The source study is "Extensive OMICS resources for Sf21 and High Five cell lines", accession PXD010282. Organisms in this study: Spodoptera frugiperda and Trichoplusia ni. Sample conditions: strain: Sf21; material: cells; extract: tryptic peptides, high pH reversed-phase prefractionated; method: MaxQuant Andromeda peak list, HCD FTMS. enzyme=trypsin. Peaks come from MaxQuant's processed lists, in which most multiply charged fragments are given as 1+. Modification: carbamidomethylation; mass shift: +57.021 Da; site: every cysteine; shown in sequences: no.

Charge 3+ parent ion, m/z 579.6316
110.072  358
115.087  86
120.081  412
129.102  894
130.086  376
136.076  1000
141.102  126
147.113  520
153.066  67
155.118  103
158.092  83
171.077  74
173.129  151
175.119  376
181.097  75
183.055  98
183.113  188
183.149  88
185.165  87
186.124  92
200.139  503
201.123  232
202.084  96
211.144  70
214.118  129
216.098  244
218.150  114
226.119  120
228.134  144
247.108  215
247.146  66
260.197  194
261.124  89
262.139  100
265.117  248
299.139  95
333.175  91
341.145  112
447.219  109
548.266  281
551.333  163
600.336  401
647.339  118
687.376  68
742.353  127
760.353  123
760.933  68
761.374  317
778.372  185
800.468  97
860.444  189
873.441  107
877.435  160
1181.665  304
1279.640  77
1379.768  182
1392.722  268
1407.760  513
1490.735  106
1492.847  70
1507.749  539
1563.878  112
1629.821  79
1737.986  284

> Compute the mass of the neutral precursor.
(m/z − 1.00728) × 3 = 1735.873 Da.

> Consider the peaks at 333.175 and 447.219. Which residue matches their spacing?
The distance between the peaks is 114.044, which fits the residue mass of asparagine (N), 114.043.

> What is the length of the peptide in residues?
It contains 17 residues.

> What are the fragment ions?
147.113 [y1] | 262.139 [y2] | 333.175 [y3] | 447.219 [y4] | 548.266 [y5] | 647.339 [y6] | 761.374 [y7] | 860.444 [y8] | 200.139 [b2] | 778.372 [b8] | 877.435 [b9] | 129.102 [y1-H2O] | 130.086 [y1-NH3] | 183.113 [b2-NH3] | 760.353 [b8-H2O] | 120.081 [imm. F]

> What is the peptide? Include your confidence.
{"KADAFGSTVVNVTNADK": "98%"}

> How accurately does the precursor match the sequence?
theoretical_mz=579.6320; error=-0.6 ppm.

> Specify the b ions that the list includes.
b2, b8 and b9.

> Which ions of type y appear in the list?
y1, y2, y3, y4, y5, y6, y7 and y8.

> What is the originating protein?
Enhancer of polycomb-like protein (LOC118279527, A0A9R0E411, Spodoptera frugiperda), residues 751 to 767; it is shared, with other genes numbering 1.